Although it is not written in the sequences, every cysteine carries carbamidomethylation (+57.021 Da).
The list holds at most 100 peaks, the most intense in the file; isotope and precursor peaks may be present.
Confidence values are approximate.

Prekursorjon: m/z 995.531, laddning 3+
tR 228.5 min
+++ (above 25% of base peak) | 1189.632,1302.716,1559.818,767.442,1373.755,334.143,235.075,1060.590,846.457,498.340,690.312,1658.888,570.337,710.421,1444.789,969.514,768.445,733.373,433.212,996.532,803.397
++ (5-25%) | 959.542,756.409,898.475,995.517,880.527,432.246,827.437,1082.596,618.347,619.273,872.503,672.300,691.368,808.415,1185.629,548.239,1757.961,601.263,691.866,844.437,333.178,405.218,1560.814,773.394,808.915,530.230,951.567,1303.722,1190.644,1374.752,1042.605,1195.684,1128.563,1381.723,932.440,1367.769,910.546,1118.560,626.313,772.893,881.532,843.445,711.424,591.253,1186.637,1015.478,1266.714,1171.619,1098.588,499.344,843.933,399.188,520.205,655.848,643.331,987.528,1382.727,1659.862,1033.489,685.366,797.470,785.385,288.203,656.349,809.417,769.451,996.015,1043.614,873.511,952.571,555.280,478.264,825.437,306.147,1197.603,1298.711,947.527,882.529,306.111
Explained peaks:
767.442,y7
498.340,y4
710.421,y6
768.445,y7 M+1
756.409,b7
880.527,y8
1185.629,y11
951.567,y9
1381.723,b13
881.532,y8 M+1
843.445,b8
711.424,y6 M+1
1186.637,y11 M+1
1171.619,y22²⁺
1098.588,y10
499.344,y4 M+1
643.331,b6
1382.727,b13 M+1
288.203,y2
769.451,y7 M+2
952.571,y9 M+1
825.437,b8-H2O
1197.603,b11
1298.711,y12
882.529,y8 M+2
Peptide: IGTELELSPEQLAYAALSM(+15.99)AIGPDPLLR (99%)
Theoretical neutral mass: 2983.5576 Da
Share of listed intensity explained: 21%
Backbone bonds with an ion: 14 of 27
Neutral mass: 2983.571 Da
Residues the ladder does not order: I1-E6, P9-Q11, L12-A13, Y14-A16, P23-D24, P25-L26, L27-R28

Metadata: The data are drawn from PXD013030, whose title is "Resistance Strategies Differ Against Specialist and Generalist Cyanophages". Recorded for this sample: organism: Synechococcus; treatment: cyanophage infection. Protein cleavage by trypsin. The instrument was Q Exactive, and the fragmentation method was HCD.